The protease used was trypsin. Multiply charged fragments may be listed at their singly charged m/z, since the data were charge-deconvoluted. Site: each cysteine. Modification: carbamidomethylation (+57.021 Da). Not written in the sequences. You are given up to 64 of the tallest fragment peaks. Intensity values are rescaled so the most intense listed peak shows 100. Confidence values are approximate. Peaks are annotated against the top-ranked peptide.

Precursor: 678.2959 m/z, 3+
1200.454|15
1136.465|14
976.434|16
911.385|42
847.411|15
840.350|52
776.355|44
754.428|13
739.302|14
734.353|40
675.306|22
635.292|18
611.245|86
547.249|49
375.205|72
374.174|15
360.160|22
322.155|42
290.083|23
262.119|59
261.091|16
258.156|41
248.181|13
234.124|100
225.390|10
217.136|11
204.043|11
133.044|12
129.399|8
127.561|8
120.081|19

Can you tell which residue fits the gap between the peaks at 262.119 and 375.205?
The residue matching the gap of 113.086 is leucine or isoleucine (L/I), residue mass 113.084.

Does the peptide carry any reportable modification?
Yes, as follows: oxidation on M16.

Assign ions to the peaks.
  322.16 y2
  611.25 y5
  739.30 y6
  840.35 y7
  911.39 y8
  1200.45 y10
  262.12 b2
  375.21 b3
  635.29 b5
  734.35 b6
  258.16 y2-CH4SO
  547.25 y5-CH4SO
  675.31 y6-CH4SO
  776.36 y7-CH4SO
  1136.47 y10-CH4SO
  976.43 b8-NH3
  234.12 a2
  261.09 int ME
  360.16 int MEV
  374.17 int IME
  120.08 imm F
  133.04 imm C(cam)

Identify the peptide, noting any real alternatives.
NFIMEVVCEATQSSDM(ox)R - very high, 99%

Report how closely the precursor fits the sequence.
The error is -2.0 ppm, given a calculated m/z of 678.2973.

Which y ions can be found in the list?
y2, y5, y6, y7, y8 and y10.

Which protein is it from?
SFRICE_008262 (SFRICE_008262, A0A2H1VCV7, Spodoptera frugiperda), residues 271 to 287; number of other genes with the same peptide: 2.